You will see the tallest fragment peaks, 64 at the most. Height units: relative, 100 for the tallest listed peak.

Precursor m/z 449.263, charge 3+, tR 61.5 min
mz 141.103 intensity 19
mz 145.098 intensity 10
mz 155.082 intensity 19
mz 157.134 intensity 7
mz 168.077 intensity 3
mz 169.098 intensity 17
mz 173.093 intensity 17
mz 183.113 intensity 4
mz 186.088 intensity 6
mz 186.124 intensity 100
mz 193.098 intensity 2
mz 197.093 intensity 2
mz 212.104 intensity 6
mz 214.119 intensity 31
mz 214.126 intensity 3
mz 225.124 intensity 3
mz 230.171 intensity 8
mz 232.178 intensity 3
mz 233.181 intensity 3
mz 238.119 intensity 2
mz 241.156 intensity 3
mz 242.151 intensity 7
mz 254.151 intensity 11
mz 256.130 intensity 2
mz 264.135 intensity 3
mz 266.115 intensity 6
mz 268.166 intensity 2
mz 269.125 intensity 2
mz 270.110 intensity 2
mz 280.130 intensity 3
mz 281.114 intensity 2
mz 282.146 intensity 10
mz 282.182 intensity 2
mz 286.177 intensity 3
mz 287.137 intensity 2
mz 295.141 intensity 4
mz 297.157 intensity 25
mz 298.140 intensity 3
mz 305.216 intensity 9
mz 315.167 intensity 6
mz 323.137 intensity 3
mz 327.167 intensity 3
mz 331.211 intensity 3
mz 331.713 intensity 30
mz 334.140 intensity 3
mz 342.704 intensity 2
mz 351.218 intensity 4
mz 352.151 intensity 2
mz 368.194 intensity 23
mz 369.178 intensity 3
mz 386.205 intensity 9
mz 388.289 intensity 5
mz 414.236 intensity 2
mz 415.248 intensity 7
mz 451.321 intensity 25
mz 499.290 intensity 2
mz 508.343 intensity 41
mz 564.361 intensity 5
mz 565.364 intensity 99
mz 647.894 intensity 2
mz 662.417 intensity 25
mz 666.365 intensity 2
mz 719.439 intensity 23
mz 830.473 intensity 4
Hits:
* NVTAIQGPGGK[TMTpro] | 99%
PTMs: a TMTpro tag on K11
Monoisotopic mass: 1344.7686 Da
Intensity explained: 77%
Source protein: Isocitrate dehydrogenase [NAD] subunit alpha, mitochondrial (Idh3a, Q9D6R2)
Residues: 67-77
Organism: Mus musculus
Observed mass: 1344.767 Da
Peak annotations:
mz 141.103 intensity 19 [?]
mz 145.098 intensity 10 [int. TA-CO]
mz 155.082 intensity 19 [int. GP]
mz 157.134 intensity 7 [?]
mz 168.077 intensity 3 [?]
mz 169.098 intensity 17 [?]
mz 173.093 intensity 17 [int. TA]
mz 183.113 intensity 4 [?]
mz 186.088 intensity 6 [int. QG]
mz 186.124 intensity 100 [a2]
mz 193.098 intensity 2 [?]
mz 197.093 intensity 2 [b2-NH3]
mz 212.104 intensity 6 [int. GPG]
mz 214.119 intensity 31 [b2]
mz 214.126 intensity 3 [?]
mz 225.124 intensity 3 [?]
mz 230.171 intensity 8 [?]
mz 232.178 intensity 3 [?]
mz 233.181 intensity 3 [?]
mz 238.119 intensity 2 [?]
mz 241.156 intensity 3 [?]
mz 242.151 intensity 7 [int. IQ]
mz 254.151 intensity 11 [?]
mz 256.130 intensity 2 [?]
mz 264.135 intensity 3 [?]
mz 266.115 intensity 6 [?]
mz 268.166 intensity 2 [int. TAI-H2O]
mz 269.125 intensity 2 [int. GPGG]
mz 270.110 intensity 2 [?]
mz 280.130 intensity 3 [?]
mz 281.114 intensity 2 [?]
mz 282.146 intensity 10 [?]
mz 282.182 intensity 2 [?]
mz 286.177 intensity 3 [int. TAI]
mz 287.137 intensity 2 [?]
mz 295.141 intensity 4 [?]
mz 297.157 intensity 25 [b3-H2O]
mz 298.140 intensity 3 [b3-NH3]
mz 305.216 intensity 9 [tag ion]
mz 315.167 intensity 6 [b3]
mz 323.137 intensity 3 [?]
mz 327.167 intensity 3 [?]
mz 331.211 intensity 3 [?]
mz 331.713 intensity 30 [y4 2+]
mz 334.140 intensity 3 [?]
mz 342.704 intensity 2 [?]
mz 351.218 intensity 4 [?]
mz 352.151 intensity 2 [?]
mz 368.194 intensity 23 [b4-H2O]
mz 369.178 intensity 3 [b4-NH3]
mz 386.205 intensity 9 [b4]
mz 388.289 intensity 5 [?]
mz 414.236 intensity 2 [int. TAIQ]
mz 415.248 intensity 7 [?]
mz 451.321 intensity 25 [y1]
mz 499.290 intensity 2 [b5]
mz 508.343 intensity 41 [y2]
mz 564.361 intensity 5 [?]
mz 565.364 intensity 99 [y3]
mz 647.894 intensity 2 [?]
mz 662.417 intensity 25 [y4]
mz 666.365 intensity 2 [b7-H2O]
mz 719.439 intensity 23 [y5]
mz 830.473 intensity 4 [y6-NH3]

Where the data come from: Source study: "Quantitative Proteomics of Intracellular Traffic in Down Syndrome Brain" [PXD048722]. Sampled organism(s): Mus musculus. Sample conditions: strain: Ts65Dn x B6C3F1 offspring; material: cerebral cortex synaptic fraction; extract: Triton-insoluble synaptic fraction. The digesting enzyme was trypsin. The experiment used Orbitrap Fusion as its mass spectrometer.